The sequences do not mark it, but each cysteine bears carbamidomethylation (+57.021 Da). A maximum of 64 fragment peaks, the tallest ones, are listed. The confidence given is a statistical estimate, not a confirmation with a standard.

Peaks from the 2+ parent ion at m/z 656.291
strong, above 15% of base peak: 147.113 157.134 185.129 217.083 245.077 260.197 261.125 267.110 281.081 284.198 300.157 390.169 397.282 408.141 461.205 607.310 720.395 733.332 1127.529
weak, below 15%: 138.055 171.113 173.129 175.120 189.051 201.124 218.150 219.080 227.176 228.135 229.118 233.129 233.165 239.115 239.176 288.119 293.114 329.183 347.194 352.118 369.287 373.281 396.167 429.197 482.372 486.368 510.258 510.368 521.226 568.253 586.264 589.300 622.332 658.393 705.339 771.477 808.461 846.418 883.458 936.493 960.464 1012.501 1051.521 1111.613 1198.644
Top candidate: HEFTAFINAM[Oxidation]D
Posterior probability: 0.90
Close rivals: -
PTMs: oxidation on M10; Molecular formula: C58H82N14O19S; Theoretical neutral mass: 1310.5601 Da; Backbone bonds with an ion: 6 of 10; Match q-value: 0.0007; Measured neutral mass: 1310.567 Da
Labelled peaks:
- b6, 733.332
- y2-CH4SO, 217.083
- y2, 281.081
- b2, 267.110
- b5, 586.264
- b7, 846.418
- a6, 705.339
- b5-H2O, 568.253
- b3-H2O, 396.167
- y3-CH4SO, 288.119
- b8, 960.464
- y3, 352.118
- a2, 239.115
Likely also present: ALDEYLPYEAK/2 at m/z 656.33, with y1 147.113, b2 185.129, y2 218.150, b3 300.157, y3 347.194, b4 429.197, y4 510.258, y5 607.310, y6 720.395, y7 883.458, y8 1012.501, y9 1127.529

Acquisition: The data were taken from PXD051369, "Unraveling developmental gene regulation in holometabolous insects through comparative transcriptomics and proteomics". The biological material was derived from Bombyx mori. Conditions of this sample: material: whole animal; time: pupa, day 3 post-pupation; stage: pupa. Proteolysis was carried out with trypsin. Fragmentation by HCD; spectra measured on Orbitrap Exploris 480.